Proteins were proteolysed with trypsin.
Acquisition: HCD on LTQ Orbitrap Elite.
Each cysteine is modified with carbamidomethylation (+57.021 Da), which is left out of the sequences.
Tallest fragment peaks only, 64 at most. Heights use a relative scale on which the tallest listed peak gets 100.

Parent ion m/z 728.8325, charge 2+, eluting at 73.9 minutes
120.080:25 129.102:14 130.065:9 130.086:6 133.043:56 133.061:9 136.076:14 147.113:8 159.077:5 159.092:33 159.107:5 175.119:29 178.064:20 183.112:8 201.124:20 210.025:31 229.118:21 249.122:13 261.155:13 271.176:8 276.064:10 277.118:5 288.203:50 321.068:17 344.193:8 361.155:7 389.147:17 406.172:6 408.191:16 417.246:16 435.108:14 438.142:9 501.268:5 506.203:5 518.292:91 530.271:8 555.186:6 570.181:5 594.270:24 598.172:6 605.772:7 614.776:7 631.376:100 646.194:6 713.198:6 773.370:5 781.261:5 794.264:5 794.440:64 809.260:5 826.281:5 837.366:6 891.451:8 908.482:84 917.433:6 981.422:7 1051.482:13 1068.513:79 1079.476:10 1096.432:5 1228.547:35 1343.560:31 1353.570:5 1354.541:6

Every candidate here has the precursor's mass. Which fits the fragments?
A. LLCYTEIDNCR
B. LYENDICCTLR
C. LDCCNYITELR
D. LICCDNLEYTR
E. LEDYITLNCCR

Option C. Ion types: b and y; matched: 2 for A, 4 for B, 14 for C, 2 for D and 2 for E.

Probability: 0.99
Ion assignments: [(133.043, "C(cam) immonium"), (136.076, "Y immonium"), (175.119, "y(1)"), (201.124, "a(2)"), (229.118, "b(2)"), (271.176, "y(2)-NH3"), (276.064, "int DC"), (288.203, "y(2)"), (321.068, "int CC"), (361.155, "a(3)"), (389.147, "b(3)"), (417.246, "y(3)"), (435.108, "int CCN"), (438.142, "int CNY"), (501.268, "y(4)-NH3"), (518.292, "y(4)"), (598.172, "int CCNY"), (605.772, "y(9)-H2O 2+"), (614.776, "y(9) 2+"), (631.376, "y(5)"), (646.194, "b(5)-NH3"), (794.440, "y(6)"), (809.260, "b(6)-NH3"), (826.281, "b(6)"), (891.451, "y(7)-NH3"), (908.482, "y(7)"), (1051.482, "y(8)-NH3"), (1068.513, "y(8)"), (1228.547, "y(9)"), (1343.560, "y(10)")]